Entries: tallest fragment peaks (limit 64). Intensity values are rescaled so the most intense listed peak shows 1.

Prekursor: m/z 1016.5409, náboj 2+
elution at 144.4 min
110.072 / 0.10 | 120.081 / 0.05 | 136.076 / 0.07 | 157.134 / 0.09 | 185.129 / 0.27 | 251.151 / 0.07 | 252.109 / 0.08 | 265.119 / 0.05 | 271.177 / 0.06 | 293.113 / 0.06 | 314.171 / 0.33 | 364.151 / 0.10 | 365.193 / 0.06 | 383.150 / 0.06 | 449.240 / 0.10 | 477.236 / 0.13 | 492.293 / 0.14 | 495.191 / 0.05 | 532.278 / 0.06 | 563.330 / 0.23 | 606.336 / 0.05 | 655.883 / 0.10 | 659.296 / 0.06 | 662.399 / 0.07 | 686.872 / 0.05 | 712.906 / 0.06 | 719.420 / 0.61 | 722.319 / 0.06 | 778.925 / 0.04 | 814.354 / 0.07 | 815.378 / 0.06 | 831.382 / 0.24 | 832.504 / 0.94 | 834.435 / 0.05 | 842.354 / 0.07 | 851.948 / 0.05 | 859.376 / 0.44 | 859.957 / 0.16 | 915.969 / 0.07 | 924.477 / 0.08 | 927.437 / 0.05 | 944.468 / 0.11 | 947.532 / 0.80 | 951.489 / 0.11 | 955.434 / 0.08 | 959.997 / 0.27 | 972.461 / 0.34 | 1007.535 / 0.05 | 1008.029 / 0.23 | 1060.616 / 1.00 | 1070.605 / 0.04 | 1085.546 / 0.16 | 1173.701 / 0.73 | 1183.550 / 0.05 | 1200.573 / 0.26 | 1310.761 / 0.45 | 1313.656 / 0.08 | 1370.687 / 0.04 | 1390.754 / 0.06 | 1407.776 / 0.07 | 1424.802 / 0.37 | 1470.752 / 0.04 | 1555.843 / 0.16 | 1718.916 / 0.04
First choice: IAEYMNHLIDIGVAGFRL (0.50); else IAEYMNHLIDIGVAGFRI (0.50)
Identified fragments (first sequence): 110.072 imm(H), 120.081 imm(F), 136.076 imm(Y), 157.134 a2, 185.129 b2, 251.151 internal HL, 252.109 internal NH, 265.119 internal EY-28, 271.177 y2-17, 293.113 internal EY, 314.171 b3, 364.151 internal AEY, 365.193 internal NHL, 383.150 internal MNH, 449.240 a4, 477.236 b4, 492.293 y4, 495.191 internal AEYM, 563.330 y5, 655.883 y12^2, 662.399 y6, 712.906 y13^2, 719.420 y7, 722.319 b6, 831.382 a7, 832.504 y8, 842.354 b7-17, 859.376 b7, 859.957 y15^2, 915.969 y16-17^2, 924.477 y16^2, 944.468 a8, 947.532 y9, 951.489 y17-17^2, 955.434 b8-17, 959.997 y17^2, 972.461 b8, 1007.535 parent-18^2, 1008.029 parent-17^2, 1060.616 y10, 1085.546 b9, 1173.701 y11, 1183.550 b10-17, 1200.573 b10, 1310.761 y12, 1313.656 b11, 1370.687 b12, 1407.776 y13-17, 1424.802 y13, 1555.843 y14, 1718.916 y15

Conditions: The analysed material came from Homo sapiens. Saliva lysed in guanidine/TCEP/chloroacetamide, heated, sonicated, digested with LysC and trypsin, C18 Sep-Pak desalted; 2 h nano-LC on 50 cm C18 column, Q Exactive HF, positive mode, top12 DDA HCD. Conditions of this sample: material: stimulated saliva; extract: LysC and trypsin digest; method: nano-LC C18 reversed phase, Q Exactive HF, top12 DDA HCD. MS/MS fragmentation: HCD.